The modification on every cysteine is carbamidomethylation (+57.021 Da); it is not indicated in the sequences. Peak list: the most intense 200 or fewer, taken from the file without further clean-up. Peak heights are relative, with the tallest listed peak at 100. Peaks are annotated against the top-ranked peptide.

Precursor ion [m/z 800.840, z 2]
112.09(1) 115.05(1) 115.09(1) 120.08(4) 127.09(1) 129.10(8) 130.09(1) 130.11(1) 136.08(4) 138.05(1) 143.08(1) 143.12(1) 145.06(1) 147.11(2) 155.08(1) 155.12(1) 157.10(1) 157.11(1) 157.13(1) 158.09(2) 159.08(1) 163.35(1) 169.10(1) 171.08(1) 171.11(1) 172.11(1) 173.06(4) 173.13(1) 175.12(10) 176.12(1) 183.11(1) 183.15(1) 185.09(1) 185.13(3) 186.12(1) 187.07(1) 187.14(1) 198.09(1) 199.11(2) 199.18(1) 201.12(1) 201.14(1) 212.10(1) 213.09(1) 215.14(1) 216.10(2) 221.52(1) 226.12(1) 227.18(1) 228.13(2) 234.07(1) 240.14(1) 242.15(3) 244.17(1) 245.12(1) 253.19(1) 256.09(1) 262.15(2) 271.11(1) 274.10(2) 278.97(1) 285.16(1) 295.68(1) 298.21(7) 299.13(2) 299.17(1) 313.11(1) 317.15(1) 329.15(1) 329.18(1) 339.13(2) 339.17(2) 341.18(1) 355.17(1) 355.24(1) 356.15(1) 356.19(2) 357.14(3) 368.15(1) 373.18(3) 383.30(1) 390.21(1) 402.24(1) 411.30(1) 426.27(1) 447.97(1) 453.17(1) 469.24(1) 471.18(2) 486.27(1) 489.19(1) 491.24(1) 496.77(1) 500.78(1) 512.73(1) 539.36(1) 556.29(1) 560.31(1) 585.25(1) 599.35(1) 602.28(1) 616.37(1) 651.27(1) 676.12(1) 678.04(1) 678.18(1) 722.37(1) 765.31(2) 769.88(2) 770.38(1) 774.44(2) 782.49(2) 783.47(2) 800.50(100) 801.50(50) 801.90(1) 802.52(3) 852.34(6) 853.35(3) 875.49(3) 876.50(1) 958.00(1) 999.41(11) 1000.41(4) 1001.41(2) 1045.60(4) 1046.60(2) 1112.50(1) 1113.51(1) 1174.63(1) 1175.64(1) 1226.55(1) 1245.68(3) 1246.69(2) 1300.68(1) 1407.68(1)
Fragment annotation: 175.12 is y1, 491.24 is y4, 651.27 is y5, 765.31 is y6, 852.34 is y7, 999.41 is y8, 1112.50 is y9, 1226.55 is y10, 173.06 is b1, 274.10 is b2, 489.19 is b4, 602.28 is b5, 157.11 is y1-H2O, 158.09 is y1-NH3, 256.09 is b2-H2O, 357.14 is b3-H2O, 471.18 is b4-H2O, 585.25 is b5-NH3, 145.06 is a1, 299.13 is internal TTN-H2O, 317.15 is internal TTN, 329.18 is internal TNI, 112.09 is imm(R-NH3), 120.08 is imm(F), 176.12 is y1 M+1, 853.35 is y7 M+1, 1000.41 is y8 M+1, 1001.41 is y8 M+2, 1113.51 is y9 M+1
Proposed sequence: (carb)-ETTNIFSNCGCVR, 90%
Formula: C63H101N21O24S2
Intensity explained: 20%
Bond coverage: 10 of 12
Protein match: Ataxin-10 (ATXN10, Q9UBB4)
Precursor neutral mass: 1599.665 Da
Order taken from the database: G10-V12

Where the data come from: Sampled organism(s): Homo sapiens. The sample: material: lung tissue; clinical group: lung squamous cell carcinoma tumor; method: label-free LC-MS/MS, Q Exactive, basic reversed-phase fractionation; fraction: bRPLC fraction 12. Digestion of the proteins employed trypsin. The data were collected using HCD fragmentation.